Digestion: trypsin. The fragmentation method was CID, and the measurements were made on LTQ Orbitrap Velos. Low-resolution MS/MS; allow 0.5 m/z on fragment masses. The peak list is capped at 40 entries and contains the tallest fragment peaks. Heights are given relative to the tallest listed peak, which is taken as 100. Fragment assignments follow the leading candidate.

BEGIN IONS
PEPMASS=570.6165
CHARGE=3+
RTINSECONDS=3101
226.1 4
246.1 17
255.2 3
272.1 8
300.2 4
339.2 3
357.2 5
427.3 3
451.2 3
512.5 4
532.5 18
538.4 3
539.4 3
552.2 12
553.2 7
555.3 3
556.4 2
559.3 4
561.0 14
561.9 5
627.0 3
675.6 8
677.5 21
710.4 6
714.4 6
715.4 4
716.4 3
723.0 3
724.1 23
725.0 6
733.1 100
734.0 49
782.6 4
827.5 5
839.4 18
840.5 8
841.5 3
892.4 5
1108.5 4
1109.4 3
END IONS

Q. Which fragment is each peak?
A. 246.1 is y2+ +VK, 300.2 is y5++ +HTD, 714.4 is y6+ +D, 827.5 is y7+ +L, 627.0 is y10++ +DFY, 677.5 is y11++ +T, 532.5 is y13+++ +KI, 357.2 is b3+ +DKI, 675.6 is b11++, 733.1 is b12++ +D, 782.6 is b13++ +V, 226.1 is b2-H2O+, 339.2 is b3-H2O+, 555.3 is b5-H2O+, 724.1 is b12-H2O++

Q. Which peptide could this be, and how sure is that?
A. DKITDFYLDHTDVK
Chance of being right: 0.99
Also possible: none found

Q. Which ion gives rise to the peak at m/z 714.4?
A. Peak at m/z 714.4, assigned y6+: the last 6 residues (DHTDVK), charge 1+.

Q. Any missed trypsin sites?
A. Yes: after K2 (1 in all).

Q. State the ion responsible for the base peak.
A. The identity of the m/z 733.1 peak is b12++: the first 12 residues (DKITDFYLDHTD), charge 2+.